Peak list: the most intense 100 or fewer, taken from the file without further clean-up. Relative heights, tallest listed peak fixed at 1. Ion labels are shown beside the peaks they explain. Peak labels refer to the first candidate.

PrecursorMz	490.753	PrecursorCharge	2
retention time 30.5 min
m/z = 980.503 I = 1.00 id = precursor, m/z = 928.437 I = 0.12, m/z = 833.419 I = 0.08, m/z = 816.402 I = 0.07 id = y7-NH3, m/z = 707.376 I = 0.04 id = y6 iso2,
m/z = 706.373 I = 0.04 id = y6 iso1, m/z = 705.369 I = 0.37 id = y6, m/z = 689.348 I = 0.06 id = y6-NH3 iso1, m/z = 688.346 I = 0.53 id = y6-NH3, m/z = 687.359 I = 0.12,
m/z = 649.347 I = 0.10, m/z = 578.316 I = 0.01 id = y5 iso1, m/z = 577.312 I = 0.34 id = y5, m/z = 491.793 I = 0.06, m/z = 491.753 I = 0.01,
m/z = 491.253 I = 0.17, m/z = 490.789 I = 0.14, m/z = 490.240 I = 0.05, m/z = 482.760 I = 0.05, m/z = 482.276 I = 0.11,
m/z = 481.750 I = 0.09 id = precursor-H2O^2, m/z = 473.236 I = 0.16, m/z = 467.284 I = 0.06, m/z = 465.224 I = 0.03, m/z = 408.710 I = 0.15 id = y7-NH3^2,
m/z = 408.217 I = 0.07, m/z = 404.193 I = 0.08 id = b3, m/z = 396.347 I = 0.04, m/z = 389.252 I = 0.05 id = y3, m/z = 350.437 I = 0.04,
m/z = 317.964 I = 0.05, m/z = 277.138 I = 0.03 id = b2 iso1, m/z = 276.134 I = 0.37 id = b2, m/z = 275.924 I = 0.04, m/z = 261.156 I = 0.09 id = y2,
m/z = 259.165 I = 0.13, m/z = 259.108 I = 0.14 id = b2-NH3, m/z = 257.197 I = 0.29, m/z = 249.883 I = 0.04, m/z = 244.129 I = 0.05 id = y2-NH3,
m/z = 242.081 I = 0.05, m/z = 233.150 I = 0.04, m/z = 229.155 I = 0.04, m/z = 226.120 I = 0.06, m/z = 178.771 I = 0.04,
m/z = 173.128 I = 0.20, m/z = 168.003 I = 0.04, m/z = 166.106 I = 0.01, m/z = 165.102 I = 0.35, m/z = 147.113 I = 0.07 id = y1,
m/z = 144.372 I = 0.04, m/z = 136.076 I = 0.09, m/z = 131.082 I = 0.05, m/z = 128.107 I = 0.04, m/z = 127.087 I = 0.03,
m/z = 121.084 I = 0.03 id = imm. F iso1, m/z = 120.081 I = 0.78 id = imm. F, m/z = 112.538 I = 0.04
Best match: FQQGMKNK, 0.99
Modifications: none; Intensity explained: 59%

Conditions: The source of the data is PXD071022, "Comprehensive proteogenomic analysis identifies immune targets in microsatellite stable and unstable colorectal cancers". The sample derives from Homo sapiens. Conditions of this sample: material: primary tumor tissue (colon); clinical group: gastrointestinal stromal tumor; extract: HLA class I peptides (W6/32 immunoprecipitation). No enzymatic digestion preceded the measurement of these peptides. Note that the instrument was Orbitrap Ascend.